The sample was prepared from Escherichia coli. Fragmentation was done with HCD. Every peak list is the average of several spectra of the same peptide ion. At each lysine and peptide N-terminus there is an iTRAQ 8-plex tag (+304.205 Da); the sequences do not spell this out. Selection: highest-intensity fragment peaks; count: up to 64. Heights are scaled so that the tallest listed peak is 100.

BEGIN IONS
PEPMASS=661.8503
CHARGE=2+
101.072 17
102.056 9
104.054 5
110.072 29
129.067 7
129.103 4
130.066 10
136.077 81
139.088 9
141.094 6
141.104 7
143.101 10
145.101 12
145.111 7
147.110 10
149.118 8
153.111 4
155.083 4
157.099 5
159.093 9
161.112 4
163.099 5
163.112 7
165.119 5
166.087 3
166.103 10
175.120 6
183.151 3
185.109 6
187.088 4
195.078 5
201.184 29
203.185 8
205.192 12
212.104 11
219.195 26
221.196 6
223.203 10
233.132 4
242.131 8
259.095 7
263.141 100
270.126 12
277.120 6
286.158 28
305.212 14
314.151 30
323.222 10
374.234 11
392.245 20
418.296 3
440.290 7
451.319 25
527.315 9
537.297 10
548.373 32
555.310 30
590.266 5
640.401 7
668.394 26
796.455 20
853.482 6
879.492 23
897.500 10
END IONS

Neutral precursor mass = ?
Neutral mass = 2 × (m/z − 1.00728) = 1321.686 Da.

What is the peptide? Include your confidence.
SYLQTYPF
ID confidence: 99%

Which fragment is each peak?
imm(Q): 101.072
imm(Y): 136.077
y1: 166.087
y2: 263.141
tag ion: 305.212
b1: 392.245
a2: 527.315
b2-H2O: 537.297
b2: 555.310
a3: 640.401
b3: 668.394
b4: 796.455
b5-H2O: 879.492
b5: 897.500

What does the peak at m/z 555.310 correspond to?
m/z 555.310 is b2: the first 2 residues (SY), charge 1+.

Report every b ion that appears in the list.
b1, b2, b3, b4 and b5.

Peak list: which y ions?
y1 and y2.